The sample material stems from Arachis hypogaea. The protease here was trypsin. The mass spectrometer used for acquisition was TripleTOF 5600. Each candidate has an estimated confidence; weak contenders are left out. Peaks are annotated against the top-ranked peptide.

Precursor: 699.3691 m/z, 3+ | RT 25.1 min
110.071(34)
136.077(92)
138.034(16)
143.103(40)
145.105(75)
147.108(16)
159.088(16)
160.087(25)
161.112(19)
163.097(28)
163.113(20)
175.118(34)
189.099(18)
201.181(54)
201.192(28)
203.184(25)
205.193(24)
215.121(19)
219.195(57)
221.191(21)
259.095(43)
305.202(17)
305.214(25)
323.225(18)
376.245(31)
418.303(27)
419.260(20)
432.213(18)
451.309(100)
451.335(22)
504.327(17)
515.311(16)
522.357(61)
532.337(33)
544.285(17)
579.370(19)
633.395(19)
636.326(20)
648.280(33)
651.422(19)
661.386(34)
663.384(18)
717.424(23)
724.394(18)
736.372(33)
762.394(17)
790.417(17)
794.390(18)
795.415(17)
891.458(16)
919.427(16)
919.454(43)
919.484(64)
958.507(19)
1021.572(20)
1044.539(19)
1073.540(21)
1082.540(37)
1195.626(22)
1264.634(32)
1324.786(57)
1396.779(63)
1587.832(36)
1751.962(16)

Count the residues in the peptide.
Peptide length = 12 residues.

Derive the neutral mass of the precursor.
The expression (m/z − 1.00728) × 3 evaluates to 2095.085 Da.

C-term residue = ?
Lysine, K.

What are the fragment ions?
451.309 → y1 +K(itraq8)
522.357 → y2 +A
419.260 → b1 +(itraq8)-N
532.337 → b2 +L
661.386 → b3 +E
790.417 → b4 +E
919.454 → b5 +E
1082.540 → b6 +Y
1195.626 → b7 +L
515.311 → b2-NH3
1264.634 → b8-H2O
633.395 → a3
136.077 → Imm-Y
305.214 → cleaved tag

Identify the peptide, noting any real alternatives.
(itraq8)-NLEEEYLSYEAK(itraq8) (0.99)